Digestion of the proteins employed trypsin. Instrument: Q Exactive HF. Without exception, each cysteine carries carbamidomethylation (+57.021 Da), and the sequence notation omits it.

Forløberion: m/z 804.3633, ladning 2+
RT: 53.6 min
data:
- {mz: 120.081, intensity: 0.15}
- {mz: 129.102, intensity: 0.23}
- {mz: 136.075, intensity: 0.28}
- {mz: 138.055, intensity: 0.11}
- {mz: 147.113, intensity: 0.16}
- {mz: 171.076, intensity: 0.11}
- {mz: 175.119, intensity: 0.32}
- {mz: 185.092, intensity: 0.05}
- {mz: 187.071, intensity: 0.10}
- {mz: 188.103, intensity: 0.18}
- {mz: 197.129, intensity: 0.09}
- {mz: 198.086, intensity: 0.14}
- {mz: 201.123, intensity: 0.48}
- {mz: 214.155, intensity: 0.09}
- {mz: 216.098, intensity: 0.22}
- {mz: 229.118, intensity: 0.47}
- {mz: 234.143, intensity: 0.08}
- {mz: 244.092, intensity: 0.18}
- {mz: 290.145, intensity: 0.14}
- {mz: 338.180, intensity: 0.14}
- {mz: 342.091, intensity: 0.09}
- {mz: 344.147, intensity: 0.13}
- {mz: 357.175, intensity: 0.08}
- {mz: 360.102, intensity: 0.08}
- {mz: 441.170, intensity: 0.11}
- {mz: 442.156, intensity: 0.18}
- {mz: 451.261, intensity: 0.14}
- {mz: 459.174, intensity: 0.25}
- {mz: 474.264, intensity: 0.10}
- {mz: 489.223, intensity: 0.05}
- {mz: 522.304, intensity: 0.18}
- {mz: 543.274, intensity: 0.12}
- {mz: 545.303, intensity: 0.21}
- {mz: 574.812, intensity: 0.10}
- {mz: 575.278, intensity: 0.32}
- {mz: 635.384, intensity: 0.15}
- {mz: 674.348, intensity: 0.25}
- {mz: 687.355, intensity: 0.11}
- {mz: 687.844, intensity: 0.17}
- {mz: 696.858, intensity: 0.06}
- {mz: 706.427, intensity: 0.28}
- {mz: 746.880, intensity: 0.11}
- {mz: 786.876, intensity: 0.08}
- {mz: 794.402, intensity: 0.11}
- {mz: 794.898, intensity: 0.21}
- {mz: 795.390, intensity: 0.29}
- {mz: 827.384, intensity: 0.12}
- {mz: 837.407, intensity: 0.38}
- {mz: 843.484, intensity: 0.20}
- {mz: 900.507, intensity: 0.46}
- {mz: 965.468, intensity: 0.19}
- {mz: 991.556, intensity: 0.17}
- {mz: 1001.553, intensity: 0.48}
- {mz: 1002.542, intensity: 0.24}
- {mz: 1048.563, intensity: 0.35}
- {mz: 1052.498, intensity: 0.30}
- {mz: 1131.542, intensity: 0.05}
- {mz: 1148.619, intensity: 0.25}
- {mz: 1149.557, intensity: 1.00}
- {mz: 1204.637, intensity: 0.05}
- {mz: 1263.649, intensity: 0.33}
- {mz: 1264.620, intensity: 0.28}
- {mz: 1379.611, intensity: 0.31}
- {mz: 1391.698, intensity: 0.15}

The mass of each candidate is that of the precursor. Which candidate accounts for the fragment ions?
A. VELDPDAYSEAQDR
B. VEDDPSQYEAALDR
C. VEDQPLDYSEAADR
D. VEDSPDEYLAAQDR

B = VEDDPSQYEAALDR. b and y ion matches: 4 for A, 14 for B, 5 for C and 6 for D.

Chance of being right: 99%
Assigned peaks: 175.119 y_1 +R, 290.145 y_2 +D, 474.264 y_4 +AL, 545.303 y_5 +A, 674.348 y_6 +E, 837.407 y_7 +Y, 965.468 y_8 +Q, 1052.498 y_9 +S, 1149.557 y_10 +P, 575.278 y_10^2, 1379.611 y_12 +DD, 229.118 b_2 +VE, 344.147 b_3 +D, 459.174 b_4 +D, 1131.542 y_10-H2O, 201.123 a_2, 185.092 internal PS, 342.091 internal EDD-H2O, 360.102 internal EDD, 136.075 imm Y
Probable co-eluting peptide: NTQDFTGHALALYR [z=2] - 216.098 b_2, 338.180 y_2, 522.304 y_4, 635.384 y_5, 706.427 y_6, 843.484 y_7, 900.507 y_8, 1001.553 y_9, 1148.619 y_10, 1263.649 y_11, 1391.698 y_12